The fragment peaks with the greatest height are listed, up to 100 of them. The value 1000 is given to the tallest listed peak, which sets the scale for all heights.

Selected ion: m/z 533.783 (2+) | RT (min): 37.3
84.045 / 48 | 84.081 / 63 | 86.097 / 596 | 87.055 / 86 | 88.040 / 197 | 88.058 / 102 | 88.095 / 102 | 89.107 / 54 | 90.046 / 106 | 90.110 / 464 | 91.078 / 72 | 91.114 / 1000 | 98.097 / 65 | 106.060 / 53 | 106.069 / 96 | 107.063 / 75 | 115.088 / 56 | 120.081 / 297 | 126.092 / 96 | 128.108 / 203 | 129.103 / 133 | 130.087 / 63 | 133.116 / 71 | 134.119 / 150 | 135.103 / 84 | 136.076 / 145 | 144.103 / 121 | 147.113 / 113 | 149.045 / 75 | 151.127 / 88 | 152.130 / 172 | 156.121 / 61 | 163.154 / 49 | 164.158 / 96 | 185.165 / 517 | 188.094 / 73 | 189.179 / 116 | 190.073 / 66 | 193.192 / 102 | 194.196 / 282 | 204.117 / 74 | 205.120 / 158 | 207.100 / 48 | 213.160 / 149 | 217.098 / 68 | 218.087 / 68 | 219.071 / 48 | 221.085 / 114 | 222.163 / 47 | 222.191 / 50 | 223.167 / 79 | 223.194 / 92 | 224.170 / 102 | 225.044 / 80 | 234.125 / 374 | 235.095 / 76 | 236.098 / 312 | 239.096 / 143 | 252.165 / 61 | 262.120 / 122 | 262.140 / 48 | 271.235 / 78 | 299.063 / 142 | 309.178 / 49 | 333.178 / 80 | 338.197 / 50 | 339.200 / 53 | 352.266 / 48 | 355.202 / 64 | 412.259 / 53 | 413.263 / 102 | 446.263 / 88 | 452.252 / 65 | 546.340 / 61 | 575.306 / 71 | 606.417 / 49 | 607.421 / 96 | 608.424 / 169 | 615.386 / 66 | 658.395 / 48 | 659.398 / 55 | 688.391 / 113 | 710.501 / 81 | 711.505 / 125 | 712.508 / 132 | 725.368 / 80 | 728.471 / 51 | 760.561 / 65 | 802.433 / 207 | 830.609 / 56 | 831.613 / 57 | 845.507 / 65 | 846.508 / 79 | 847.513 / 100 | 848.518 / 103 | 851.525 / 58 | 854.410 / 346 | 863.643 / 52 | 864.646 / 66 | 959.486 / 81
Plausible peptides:
#1 LVEC(+57.02)LTGFK (good)
Formula: C48H79N11O14S
Calculated monoisotopic mass: 1065.5529 Da
Share of listed intensity explained: 20%
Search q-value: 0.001
Peak assignments: 84.045 immonium E-H2O, 84.081 immonium K-NH3, 86.097 immonium L/I, 120.081 immonium F, 129.103 y(1)-H2O, 130.087 y(1)-NH3, 147.113 y(1), 185.165 a(2), 213.160 b(2), 452.252 y(4), 725.368 y(6), 854.410 y(7)

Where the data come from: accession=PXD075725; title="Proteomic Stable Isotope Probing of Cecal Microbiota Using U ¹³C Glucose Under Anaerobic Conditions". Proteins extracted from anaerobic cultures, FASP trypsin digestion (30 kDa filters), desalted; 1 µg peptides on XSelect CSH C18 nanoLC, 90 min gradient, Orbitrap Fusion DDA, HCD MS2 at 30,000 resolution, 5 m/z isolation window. Sample conditions: organism: mouse cecal microbiota; treatment: 100% U-13C glucose labelling; medium: deoxygenated M9 medium with 0.3 g/L sodium thioglycolate; setting: anaerobic incubation. enzyme=trypsin. The measurements used Orbitrap Fusion Lumos as the mass spectrometer and HCD for fragmentation.